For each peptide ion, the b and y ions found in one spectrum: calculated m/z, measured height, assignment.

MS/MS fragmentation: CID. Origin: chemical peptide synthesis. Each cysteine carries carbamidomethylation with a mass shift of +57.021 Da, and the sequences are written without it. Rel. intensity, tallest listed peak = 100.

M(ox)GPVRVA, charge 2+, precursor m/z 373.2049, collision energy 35
189.1234 | 8 <y2>; 205.0641 | 42 <b2>; 271.1765 | 39 <y5 2+>; 279.1469 | 9 <b5 2+>; 299.6872 | 3 <y6 2+>
302.1169 | 6 <b3>; 328.6811 | 63 <b6 2+>; 345.2245 | 61 <y3>; 401.1853 | 14 <b4>; 444.2929 | 11 <y4>
541.3456 | 100 <y5>; 557.2864 | 12 <b5>; 598.3671 | 24 <y6>; 656.3549 | 4 <b6>

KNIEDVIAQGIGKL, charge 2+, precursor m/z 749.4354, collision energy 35
243.1452 | 4 <b2>; 260.1969 | 7 <y2>; 317.2183 | 31 <y3>; 343.7134 | 2 <y7 2+>; 356.2292 | 13 <b3>
430.3024 | 8 <y4>; 442.2478 | 2 <b8 2+>; 449.7896 | 3 <y9 2+>; 485.2718 | 13 <b4>; 487.3239 | 46 <y5>
506.2771 | 2 <b9 2+>; 534.7878 | 8 <b10 2+>; 571.8244 | 6 <y11 2+>; 591.3299 | 3 <b11 2+>; 600.2988 | 44 <b5>
615.3824 | 14 <y6>; 619.8406 | 3 <b12 2+>; 628.3665 | 2 <y12 2+>; 683.8881 | 22 <b13 2+>; 685.3879 | 9 <y13 2+>
686.4196 | 100 <y7>; 699.3672 | 41 <b6>; 799.5036 | 51 <y8>; 812.4512 | 70 <b7>; 883.4883 | 42 <b8>
898.5720 | 60 <y9>; 1011.5469 | 49 <b9>; 1013.5990 | 53 <y10>; 1068.5684 | 28 <b10>; 1142.6416 | 44 <y11>
1181.6525 | 88 <b11>; 1238.6740 | 36 <b12>; 1255.7256 | 35 <y12>; 1369.7686 | 64 <y13>

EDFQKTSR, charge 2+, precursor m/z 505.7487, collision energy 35
175.1190 | 24 <y1>; 245.0768 | 6 <b2>; 246.1505 | 3 <y4 2+>; 262.1510 | 9 <y2>; 310.1797 | 6 <y5 2+>
363.1987 | 36 <y3>; 375.1768 | 8 <b6 2+>; 383.7140 | 64 <y6 2+>; 392.1452 | 6 <b3>; 418.6929 | 12 <b7 2+>
441.2274 | 100 <y7 2+>; 491.2936 | 80 <y4>; 520.2038 | 6 <b4>; 619.3522 | 18 <y5>; 648.2988 | 6 <b5>
749.3464 | 8 <b6>; 766.4206 | 9 <y6>; 836.3785 | 17 <b7>; 881.4476 | 6 <y7>

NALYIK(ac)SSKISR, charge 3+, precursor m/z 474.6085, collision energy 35
186.0873 | 7 <b2>; 299.1714 | 12 <b3>; 339.2007 | 2 <y6 2+>; 375.2350 | 6 <y3>; 424.2534 | 5 <y7 2+>
462.2347 | 9 <b4>; 480.7955 | 7 <y8 2+>; 524.2953 | 5 <b9 2+>; 562.3271 | 74 <y9 2+>; 575.3188 | 1 <b5>
580.8373 | 1 <b10 2+>; 590.3621 | 2 <y5>; 618.8691 | 100 <y10 2+>; 654.3877 | 4 <y11 2+>; 677.3940 | 1 <y6>

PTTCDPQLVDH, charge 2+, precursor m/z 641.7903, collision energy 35
199.1077 | 5 <b2>; 271.1037 | 25 <y2>; 300.1554 | 4 <b3>; 354.6874 | 3 <y6 2+>; 370.1721 | 13 <y3>
460.1860 | 5 <b4>; 483.2562 | 12 <y4>; 492.2162 | 4 <y8 2+>; 542.7401 | 27 <y9 2+>; 575.2130 | 64 <b5>
611.3148 | 7 <y5>; 708.3675 | 100 <y6>; 800.3243 | 7 <b7>; 823.3945 | 38 <y7>; 913.4084 | 9 <b8>
983.4251 | 17 <y8>; 1012.4768 | 24 <b9>; 1084.4728 | 18 <y9>; 1127.5038 | 25 <b10>

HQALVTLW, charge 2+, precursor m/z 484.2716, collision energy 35
205.0972 | 48 <y1>; 318.1812 | 8 <y2>; 382.2267 | 7 <b7 2+>; 419.2289 | 18 <y3>; 450.2459 | 5 <b4>
518.2973 | 4 <y4>; 549.3143 | 24 <b5>; 650.3621 | 11 <b6>; 763.4461 | 100 <b7>